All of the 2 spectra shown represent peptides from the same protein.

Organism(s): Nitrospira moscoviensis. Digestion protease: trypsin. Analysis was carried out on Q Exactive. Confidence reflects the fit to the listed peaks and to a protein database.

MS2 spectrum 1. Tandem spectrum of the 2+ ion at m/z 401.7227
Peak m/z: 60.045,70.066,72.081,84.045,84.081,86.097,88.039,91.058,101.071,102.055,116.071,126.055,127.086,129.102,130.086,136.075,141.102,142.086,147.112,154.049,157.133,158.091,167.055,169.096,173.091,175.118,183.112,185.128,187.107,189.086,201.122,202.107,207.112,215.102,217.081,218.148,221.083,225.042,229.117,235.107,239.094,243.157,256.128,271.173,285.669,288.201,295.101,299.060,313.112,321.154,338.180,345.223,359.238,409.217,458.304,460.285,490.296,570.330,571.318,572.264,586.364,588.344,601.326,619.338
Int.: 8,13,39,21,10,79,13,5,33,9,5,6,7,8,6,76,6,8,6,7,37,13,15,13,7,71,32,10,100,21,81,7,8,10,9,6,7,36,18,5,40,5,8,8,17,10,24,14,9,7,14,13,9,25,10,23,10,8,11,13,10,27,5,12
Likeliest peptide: SEQLGLR, strong; else DVQTALR, very weak
What each peak is for the leading candidate: 60.045 a1, 84.045 Imm-E-H2O, 86.097 Imm-L/I, 101.071 Imm-Q, 102.055 Imm-E, 158.091 y1-NH3, 175.118 y1, 189.086 a2, 217.081 b2, 271.173 y2-NH3, 288.201 y2, 345.223 y3, 458.304 y4, 586.364 y5

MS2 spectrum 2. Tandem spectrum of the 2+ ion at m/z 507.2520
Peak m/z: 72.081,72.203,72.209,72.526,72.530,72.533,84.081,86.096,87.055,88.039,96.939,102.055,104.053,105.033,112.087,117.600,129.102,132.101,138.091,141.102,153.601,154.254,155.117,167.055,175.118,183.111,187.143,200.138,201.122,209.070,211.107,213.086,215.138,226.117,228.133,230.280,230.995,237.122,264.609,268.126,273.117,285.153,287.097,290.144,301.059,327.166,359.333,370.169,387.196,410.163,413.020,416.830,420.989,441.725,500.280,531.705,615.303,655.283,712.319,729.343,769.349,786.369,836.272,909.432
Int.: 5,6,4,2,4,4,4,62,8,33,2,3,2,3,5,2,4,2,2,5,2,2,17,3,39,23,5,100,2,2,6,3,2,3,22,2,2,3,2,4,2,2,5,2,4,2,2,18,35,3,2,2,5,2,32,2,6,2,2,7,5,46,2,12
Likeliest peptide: NLGNDIPDR, very strong
What each peak is: 86.096 Imm-L/I, 87.055 a1, 88.039 Imm-D, 112.087 Imm-R-NH3, 175.118 y1, 200.138 a2, 211.107 b2-NH3, 213.086 internal PD, 228.133 b2, 268.126 b3-NH3, 273.117 y2-NH3, 285.153 b3, 287.097 internal GND, 290.144 y2, 370.169 y3-NH3, 387.196 y3, 500.280 y4, 615.303 y5, 712.319 y6-NH3, 729.343 y6, 769.349 y7-NH3, 786.369 y7

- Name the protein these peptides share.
  Putative Oligoendopeptidase F (NITMOv2_3603, A0A0K2GGB6).

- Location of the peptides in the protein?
  SEQLGLR (250-256), NLGNDIPDR (266-274).

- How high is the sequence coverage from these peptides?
  They cover 16 of 603 residues (3%).